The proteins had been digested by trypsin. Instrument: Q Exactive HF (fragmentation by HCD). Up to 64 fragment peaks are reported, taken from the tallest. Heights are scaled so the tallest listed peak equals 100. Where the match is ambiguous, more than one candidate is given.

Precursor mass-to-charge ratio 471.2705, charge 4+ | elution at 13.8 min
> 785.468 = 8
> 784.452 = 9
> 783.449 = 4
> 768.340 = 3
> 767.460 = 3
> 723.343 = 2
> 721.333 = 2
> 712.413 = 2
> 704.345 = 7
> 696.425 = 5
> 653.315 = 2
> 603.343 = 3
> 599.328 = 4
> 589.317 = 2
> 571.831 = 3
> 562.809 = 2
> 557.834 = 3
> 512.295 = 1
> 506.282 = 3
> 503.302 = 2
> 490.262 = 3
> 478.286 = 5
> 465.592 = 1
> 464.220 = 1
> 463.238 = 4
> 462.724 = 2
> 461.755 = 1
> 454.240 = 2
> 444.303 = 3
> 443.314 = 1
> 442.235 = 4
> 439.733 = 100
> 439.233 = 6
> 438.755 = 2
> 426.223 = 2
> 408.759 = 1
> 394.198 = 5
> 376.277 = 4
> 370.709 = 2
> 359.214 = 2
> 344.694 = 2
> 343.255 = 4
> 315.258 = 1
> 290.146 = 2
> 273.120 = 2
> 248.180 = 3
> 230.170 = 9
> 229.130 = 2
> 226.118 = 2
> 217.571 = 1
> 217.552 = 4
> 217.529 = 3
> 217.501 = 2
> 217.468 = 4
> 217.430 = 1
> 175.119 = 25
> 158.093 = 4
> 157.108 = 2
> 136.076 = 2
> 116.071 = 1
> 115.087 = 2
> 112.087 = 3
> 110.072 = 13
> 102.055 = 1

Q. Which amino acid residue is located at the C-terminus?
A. Arginine, R.

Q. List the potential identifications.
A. [TMT6plex]-K[TMT6plex]TETSHHLSLDR, 99%

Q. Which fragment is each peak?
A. 102.055: imm(E); 110.072: imm(H); 112.087: imm(R-NH3); 157.108: y1-H2O; 158.093: y1-NH3; 175.119: y1; 230.170: intact tag; 273.120: y2-NH3; 290.146: y2; 370.709: y6++; 439.233: y7++; 490.262: y4; 503.302: b5++; 571.831: b6++; 603.343: y5

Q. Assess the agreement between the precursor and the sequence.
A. Calculated m/z: 471.2691; error: +2.9 ppm.

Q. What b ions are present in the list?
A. b5 and b6.